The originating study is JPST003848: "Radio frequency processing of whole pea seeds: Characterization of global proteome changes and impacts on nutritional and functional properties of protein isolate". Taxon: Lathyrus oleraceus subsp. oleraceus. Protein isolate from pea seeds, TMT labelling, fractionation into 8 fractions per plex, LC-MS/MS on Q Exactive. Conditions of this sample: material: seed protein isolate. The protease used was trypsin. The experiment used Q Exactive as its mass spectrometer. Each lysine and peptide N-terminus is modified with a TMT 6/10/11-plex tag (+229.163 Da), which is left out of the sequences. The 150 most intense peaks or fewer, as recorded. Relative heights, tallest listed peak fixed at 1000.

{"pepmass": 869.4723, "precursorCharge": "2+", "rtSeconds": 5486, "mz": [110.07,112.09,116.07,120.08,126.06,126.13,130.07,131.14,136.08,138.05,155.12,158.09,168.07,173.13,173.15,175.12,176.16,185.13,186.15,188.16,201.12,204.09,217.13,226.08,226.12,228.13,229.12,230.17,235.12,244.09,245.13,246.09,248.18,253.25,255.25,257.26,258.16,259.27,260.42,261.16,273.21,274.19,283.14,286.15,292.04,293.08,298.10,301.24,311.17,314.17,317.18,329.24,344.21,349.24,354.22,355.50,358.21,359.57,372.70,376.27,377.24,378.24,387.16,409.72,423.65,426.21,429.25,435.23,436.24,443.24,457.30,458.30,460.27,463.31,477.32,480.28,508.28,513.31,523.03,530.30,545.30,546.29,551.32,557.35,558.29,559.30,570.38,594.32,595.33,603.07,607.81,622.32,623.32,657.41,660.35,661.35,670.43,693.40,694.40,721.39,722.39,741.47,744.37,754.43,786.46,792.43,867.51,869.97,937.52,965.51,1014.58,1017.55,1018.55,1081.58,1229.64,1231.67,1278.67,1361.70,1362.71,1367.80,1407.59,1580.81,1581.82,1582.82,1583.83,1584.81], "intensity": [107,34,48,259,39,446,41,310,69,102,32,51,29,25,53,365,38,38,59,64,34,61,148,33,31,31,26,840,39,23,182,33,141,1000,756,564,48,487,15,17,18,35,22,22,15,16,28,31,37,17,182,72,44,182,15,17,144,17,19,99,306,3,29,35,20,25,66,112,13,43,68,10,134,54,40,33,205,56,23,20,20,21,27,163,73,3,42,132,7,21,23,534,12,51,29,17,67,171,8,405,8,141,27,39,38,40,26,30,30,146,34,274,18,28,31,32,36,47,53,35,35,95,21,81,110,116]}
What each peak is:
y1 175.12
y2 274.19
y3 460.27
y5 660.35
y8 1017.55
y11 1361.70
b1 377.24
b2 508.28
b3 622.32
b4 721.39
b6 965.51
b9 1278.67
y1-NH3 158.09
y3-NH3 443.24
a1 349.24
a2 480.28
a3 594.32
a6 937.52
int NVP 311.17
int LAE 314.17
int PFL 358.21
int AEW 387.16
int PFLA 429.25
int PFLAE 558.29
int PFLAEW 744.37
R-NH3 immonium 112.09
F immonium 120.08
intact tag 230.17
reporter 126.13
reporter 131.14
b1 13C 378.24
int PFLAE 13C 559.30
a3 13C 595.33
b3 13C 623.32
y5 13C 661.35
b4 13C 722.39
y8 13C 1018.55
Putative IDs:
1. FMNVPFLAEWVR - 0.99
Modified residues: only the fixed ones
Calculated monoisotopic mass: 1736.9275 Da
Precursor error: +1.5 ppm
Bonds covered: 9 of 11
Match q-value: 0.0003